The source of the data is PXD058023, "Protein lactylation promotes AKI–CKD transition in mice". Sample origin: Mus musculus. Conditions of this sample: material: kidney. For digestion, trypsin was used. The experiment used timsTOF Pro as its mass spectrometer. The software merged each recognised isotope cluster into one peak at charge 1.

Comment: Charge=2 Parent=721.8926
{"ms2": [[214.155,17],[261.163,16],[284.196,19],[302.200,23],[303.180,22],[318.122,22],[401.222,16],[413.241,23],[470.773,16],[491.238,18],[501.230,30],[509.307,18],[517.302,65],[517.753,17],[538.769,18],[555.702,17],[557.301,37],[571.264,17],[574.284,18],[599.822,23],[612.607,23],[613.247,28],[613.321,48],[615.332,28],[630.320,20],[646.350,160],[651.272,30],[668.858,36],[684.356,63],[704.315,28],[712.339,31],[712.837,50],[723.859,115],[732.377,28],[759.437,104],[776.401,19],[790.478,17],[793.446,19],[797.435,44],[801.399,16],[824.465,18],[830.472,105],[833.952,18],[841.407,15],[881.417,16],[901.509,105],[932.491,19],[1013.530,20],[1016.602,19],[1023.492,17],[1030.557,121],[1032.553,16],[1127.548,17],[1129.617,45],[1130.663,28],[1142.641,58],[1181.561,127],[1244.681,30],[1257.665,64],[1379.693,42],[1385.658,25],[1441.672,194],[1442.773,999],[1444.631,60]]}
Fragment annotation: y_2 303.180, y_3 517.302, y_4 646.350, y_5 759.437, y_6 830.472, y_7 901.509, y_8 1030.557, y_9 1129.617, b_4 413.241, b_6 613.321, b_7 684.356, b_8 797.435, y_8-NH3 1013.530
Best candidate: LAEVEAALEK(hib)QR, 90%
Modified residues: hydroxyisobutyrylation on K10; Intensity explained: 26%; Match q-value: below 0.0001; Precursor neutral mass: 1441.771 Da; Order taken from the database: L1-E3, Q11-R12